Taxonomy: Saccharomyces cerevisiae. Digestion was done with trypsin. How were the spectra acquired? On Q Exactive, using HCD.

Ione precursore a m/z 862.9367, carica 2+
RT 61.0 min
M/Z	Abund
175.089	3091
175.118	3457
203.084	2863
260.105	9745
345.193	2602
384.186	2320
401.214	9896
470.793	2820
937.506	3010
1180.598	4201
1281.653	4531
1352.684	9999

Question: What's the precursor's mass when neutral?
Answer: 1723.859 Da, i.e. (m/z − 1.00728) × 2.

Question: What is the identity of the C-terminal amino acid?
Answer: Arginine, symbol R.

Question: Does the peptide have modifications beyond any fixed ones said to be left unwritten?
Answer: The answer is no.

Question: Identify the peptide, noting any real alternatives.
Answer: MAGIATGADYIFIPER (0.99)

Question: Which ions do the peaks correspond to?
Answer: 1352.68 y12, 401.21 y3, 260.11 b3, 1281.65 y11, 1180.60 y10, 175.12 y1, 175.09 a2, 937.51 y7, 203.08 b2, 384.19 y3-NH3

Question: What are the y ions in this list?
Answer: y1, y3, y7, y10, y11 and y12.